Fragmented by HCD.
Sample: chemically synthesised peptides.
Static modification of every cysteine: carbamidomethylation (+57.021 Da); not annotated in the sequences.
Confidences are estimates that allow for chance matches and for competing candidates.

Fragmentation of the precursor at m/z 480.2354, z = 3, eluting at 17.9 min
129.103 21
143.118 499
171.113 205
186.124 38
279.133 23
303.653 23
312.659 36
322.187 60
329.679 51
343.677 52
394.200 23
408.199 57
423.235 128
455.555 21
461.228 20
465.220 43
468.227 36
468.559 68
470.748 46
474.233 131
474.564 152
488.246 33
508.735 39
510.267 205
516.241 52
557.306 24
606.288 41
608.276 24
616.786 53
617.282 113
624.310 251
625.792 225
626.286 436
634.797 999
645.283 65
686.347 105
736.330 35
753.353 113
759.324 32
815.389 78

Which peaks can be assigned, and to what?
143.118 a2, 171.113 b2, 186.124 GK internal, 303.653 y5-18^2+, 312.659 y5^2+, 322.187 y2, 343.677 b7^2+, 408.199 b8^2+, 423.235 y3, 461.228 y12^3+, 465.220 b9^2+, 474.233 precursor-18^3+, 474.564 precursor-17^3+, 508.735 b10^2+, 510.267 y4, 557.306 b6, 606.288 y10^2+, 624.310 y5, 625.792 y11-18^2+, 626.286 y11-17^2+, 634.797 y11^2+, 686.347 b7, 736.330 y6-17, 753.353 y6, 815.389 b8

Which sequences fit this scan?
GLGKNSEENSTFR
Match confidence: confident, 99%
Competing matches: -